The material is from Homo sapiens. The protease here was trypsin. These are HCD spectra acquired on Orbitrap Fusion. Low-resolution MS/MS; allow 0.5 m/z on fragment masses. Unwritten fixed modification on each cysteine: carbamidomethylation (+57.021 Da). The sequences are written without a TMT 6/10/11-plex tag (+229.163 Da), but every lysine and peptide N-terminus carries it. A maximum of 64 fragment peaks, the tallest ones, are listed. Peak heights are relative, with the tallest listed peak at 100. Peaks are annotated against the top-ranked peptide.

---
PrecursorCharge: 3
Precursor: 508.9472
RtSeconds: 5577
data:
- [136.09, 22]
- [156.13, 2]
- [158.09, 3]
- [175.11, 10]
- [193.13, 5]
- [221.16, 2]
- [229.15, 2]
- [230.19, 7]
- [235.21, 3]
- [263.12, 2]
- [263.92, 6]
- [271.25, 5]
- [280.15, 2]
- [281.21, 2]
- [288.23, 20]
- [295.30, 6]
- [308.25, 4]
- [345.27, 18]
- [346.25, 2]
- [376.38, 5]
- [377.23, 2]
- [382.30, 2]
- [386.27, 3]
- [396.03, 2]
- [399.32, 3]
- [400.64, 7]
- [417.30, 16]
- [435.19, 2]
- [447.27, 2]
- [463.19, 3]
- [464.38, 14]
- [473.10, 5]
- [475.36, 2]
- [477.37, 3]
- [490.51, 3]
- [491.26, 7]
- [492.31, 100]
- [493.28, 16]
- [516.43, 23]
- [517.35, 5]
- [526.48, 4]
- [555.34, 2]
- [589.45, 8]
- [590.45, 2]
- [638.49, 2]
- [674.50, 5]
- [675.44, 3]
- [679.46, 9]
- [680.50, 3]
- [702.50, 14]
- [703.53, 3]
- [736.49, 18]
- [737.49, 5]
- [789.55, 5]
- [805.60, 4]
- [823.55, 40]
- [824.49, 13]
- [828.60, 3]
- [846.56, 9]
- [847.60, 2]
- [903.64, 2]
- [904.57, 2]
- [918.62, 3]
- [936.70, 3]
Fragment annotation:
mz,ion
175.11,y1
288.23,y2
417.30,y3
516.43,y4
679.46,y5
736.49,y6
823.55,y7
936.70,y8
345.27,b1
492.31,b2
589.45,b3
702.50,b4
789.55,b5
846.56,b6
271.25,y2-NH3
399.32,y3-H2O
918.62,y8-H2O
464.38,a2
136.09,Y immonium
493.28,b2 isotope
590.45,b3 isotope
680.50,y5 isotope
703.53,b4 isotope
737.49,y6 isotope
824.49,y7 isotope
847.60,b6 isotope
Best match: DFPLSGYVELR
Conf.: 99%
Formula: C68[13C]4H110N15[15N]O20; Theoretical neutral mass: 1523.8187 Da; Bond coverage: 10 of 10; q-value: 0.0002; From protein: NADH dehydrogenase [ubiquinone] iron-sulfur protein 3, mitochondrial (NDUFS3, O75489); Organism: Homo sapiens; Order not shown by the fragments: none